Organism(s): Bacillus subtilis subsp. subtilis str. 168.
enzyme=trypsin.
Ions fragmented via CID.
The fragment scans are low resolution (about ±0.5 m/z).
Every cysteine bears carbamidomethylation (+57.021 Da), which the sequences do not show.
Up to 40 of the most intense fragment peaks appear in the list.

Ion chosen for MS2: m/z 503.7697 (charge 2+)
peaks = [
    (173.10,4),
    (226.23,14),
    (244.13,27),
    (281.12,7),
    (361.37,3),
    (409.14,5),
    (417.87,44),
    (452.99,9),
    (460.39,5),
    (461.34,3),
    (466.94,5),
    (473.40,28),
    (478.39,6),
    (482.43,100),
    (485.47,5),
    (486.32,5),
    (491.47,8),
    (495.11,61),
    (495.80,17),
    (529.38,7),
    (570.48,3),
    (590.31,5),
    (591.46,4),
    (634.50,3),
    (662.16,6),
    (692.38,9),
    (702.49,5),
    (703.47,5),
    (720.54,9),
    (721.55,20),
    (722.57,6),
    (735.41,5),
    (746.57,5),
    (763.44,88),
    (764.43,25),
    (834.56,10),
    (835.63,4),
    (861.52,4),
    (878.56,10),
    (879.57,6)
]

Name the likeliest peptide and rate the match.
- [+43.0058]-ELSRYAPK - 90%

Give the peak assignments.
173.10: b(1), 226.23: y(2)-H2O, 244.13: y(2), 361.37: y(6)^2, 417.87: y(7)^2, 460.39: y(4)-H2O, 478.39: y(4), 495.11: p-H2O^2, 529.38: b(4), 634.50: y(5), 692.38: b(5), 703.47: y(6)-H2O, 721.55: y(6), 722.57: y(6)+i, 735.41: a(6), 763.44: b(6), 764.43: b(6)+i, 834.56: y(7), 835.63: y(7)+i

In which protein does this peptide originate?
Polyribonucleotide nucleotidyltransferase (pnp, P50849), residues 548 to 555.

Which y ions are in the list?
y2, y4, y5, y6 and y7.

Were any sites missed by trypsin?
The count is 1, after R4.

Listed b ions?
b1, b4, b5 and b6.